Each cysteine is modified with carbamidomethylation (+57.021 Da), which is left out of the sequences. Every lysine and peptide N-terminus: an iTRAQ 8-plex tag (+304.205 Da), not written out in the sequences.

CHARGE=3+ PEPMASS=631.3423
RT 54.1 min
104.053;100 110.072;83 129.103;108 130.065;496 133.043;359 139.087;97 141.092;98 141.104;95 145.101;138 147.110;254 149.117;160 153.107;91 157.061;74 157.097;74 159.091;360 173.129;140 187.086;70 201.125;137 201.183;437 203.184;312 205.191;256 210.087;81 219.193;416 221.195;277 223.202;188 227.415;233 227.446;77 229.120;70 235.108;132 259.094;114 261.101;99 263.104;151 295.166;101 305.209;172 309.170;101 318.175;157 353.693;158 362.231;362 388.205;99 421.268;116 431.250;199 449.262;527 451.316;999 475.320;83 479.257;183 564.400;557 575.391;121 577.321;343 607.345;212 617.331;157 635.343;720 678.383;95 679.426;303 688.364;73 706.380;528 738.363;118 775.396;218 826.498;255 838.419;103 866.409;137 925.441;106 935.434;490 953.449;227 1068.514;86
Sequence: GSWACSIFDLK
Match probability: 99%
Chemical formula: C72[13C]14H134N20[15N]2O23S | Theoretical neutral mass: 1891.0123 Da | Precursor error: -3.8 ppm | Bonds covered: 10 of 10 | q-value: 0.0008 | Observed mass: 1891.005 Da | Residues whose order the peaks leave open: none
Annotated peaks:
immonium C(cam) 133.043
immonium W 159.091
SI-CO internal 173.129
SI internal 201.125
FD-CO internal 235.108
FD internal 263.104
intact tag 305.209
b_1 362.231
a_2 421.268
b_2-H2O 431.250
b_2 449.262
y_1 451.316
y_2 564.400
a_3 607.345
b_3-H2O 617.331
b_3 635.343
a_4 678.383
y_3 679.426
b_4-H2O 688.364
b_4 706.380
y_4 826.498
a_5 838.419
b_5 866.409
a_6 925.441
b_6-H2O 935.434
b_6 953.449

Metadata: Sample from Capra hircus. Experimental condition: strain: Anhui white goat; material: ovary; itraq mix: prepubertal and pubertal ovaries. enzyme=trypsin. Run on Q Exactive HF.